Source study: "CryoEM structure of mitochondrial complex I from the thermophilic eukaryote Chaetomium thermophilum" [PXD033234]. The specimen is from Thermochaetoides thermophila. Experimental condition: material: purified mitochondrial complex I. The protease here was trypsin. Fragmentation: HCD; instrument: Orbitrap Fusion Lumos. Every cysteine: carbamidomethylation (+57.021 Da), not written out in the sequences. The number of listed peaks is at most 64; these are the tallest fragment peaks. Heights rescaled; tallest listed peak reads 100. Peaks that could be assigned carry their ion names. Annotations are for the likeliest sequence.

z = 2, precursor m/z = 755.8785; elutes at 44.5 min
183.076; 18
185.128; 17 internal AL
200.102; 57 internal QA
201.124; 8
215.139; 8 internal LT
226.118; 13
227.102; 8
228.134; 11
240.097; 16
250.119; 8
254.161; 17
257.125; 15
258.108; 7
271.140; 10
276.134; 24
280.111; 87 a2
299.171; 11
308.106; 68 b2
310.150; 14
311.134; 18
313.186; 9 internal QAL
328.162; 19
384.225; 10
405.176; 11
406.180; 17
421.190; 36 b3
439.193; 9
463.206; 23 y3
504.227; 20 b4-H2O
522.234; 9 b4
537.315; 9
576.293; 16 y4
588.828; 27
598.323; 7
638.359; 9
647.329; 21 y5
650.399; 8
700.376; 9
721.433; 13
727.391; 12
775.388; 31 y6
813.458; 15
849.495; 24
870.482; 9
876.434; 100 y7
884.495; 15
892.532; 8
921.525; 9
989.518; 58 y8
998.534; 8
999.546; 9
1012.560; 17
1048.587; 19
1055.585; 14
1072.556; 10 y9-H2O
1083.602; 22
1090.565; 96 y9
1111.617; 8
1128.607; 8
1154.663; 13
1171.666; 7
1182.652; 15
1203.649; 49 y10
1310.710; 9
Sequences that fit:
  CFLTLTQALCQR [0.99]
Modified residues: only the fixed ones
Elemental formula: C64H107N19O19S2
Monoisotopic mass: 1509.7432 Da
Error: -0.5 ppm
From protein: Dynein heavy chain, cytoplasmic (CTHT_0038920, G0S3U5)
Protein positions: 1975-1986
Observed mass: 1509.742 Da